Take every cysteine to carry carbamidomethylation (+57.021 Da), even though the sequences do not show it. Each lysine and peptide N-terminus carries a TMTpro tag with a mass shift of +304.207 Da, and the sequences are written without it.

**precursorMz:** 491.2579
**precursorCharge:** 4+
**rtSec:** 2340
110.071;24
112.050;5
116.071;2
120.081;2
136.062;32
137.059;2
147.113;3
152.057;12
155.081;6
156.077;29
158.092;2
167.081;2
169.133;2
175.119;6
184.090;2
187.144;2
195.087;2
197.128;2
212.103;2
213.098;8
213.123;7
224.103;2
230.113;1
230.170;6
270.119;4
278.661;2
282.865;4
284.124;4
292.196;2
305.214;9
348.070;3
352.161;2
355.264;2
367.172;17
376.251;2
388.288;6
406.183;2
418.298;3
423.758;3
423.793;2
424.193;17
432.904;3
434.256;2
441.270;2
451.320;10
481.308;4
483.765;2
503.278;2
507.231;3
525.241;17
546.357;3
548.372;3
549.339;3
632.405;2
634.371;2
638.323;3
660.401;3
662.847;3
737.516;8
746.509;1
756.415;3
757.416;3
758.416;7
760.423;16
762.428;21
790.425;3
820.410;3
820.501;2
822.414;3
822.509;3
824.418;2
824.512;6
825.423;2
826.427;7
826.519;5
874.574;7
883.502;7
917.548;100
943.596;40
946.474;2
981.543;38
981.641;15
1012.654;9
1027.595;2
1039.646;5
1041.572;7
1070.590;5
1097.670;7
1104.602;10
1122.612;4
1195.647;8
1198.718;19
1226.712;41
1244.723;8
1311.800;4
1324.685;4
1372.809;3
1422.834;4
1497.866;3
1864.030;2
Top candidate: KHS(ph)PGEITGPGGH (0.99)
Molecular formula: C70[13C]14H135N20[15N]4O27P
Error: +0.4 ppm
Bonds covered: 11 of 12
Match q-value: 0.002
Measured neutral mass: 1961.002 Da
Cleavage: one end was not made by the enzyme
Fragment annotation: 110.071 -> immonium H | 156.077 -> y1 | 184.090 -> y4++ | 195.087 -> y2-H2O | 212.103 -> GPG internal | 213.098 -> y2 | 270.119 -> y3 | 284.124 -> PGE internal | 292.196 -> b2+++ | 305.214 -> cleaved tag | 367.172 -> y4 | 424.193 -> y5 | 507.231 -> y6-H2O | 525.241 -> y6 | 549.339 -> b5-H3PO4++ | 638.323 -> y7 | 662.847 -> b6++ | 737.516 -> b1 | 874.574 -> b2 | 943.596 -> b3-H3PO4 | 1041.572 -> b3 | 1097.670 -> b5-H3PO4 | 1195.647 -> b5 | 1226.712 -> b6-H3PO4 | 1324.685 -> b6 | 1497.866 -> b9-H3PO4

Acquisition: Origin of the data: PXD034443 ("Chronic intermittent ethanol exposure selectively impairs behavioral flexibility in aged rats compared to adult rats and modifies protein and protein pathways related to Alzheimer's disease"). Taxon: Rattus norvegicus. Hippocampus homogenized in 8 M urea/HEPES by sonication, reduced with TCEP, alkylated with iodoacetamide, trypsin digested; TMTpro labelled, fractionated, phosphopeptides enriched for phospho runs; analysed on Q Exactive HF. The sample: material: hippocampus; time: young adult (8 weeks old at start); extract: phosphopeptide enrichment; tmt mix: ethanol gavage and water gavage rats; fraction: 10. Proteins were proteolysed with trypsin. Acquisition was done on Q Exactive HF.